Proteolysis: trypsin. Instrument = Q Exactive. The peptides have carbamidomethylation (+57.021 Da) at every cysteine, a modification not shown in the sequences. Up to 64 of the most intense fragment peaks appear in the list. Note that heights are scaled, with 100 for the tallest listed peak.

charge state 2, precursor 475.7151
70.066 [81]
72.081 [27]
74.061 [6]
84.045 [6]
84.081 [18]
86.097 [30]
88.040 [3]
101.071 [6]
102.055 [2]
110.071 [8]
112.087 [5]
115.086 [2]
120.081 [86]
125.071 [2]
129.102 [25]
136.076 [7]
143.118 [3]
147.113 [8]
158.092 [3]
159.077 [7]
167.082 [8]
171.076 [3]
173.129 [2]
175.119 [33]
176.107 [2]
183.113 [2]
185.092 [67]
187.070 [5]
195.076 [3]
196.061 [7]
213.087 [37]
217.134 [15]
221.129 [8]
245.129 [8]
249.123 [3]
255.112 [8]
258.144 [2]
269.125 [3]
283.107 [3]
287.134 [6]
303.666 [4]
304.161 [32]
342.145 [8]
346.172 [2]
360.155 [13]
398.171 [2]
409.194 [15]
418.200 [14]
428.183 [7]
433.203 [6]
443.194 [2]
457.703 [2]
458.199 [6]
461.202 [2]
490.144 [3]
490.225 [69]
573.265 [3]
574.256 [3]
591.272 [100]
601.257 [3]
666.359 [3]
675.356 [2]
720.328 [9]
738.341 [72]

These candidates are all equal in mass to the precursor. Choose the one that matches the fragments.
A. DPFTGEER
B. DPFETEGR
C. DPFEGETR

Choice A (DPFTGEER). A count of matched b and y ions gives 10 for A, 6 for B and 6 for C.

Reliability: 99%
Peak labels:
70.066  P immonium
74.061  T immonium
84.045  E-H2O immonium
88.040  a1
102.055  E immonium
112.087  R-NH3 immonium
120.081  F immonium
158.092  y1-NH3
159.077  int. TG
175.119  y1
185.092  a2
187.070  int. GE
195.076  b2-H2O
213.087  b2
217.134  int. PF-CO
221.129  int. FT-CO
245.129  int. PF
249.123  int. FT
287.134  y2-NH3
304.161  y2
342.145  b3-H2O
360.155  b3
409.194  y7-H2O++
418.200  y7++
433.203  y3
443.194  b4-H2O
461.202  b4
490.225  y4
573.265  y5-H2O
591.272  y5
720.328  y6-H2O
738.341  y6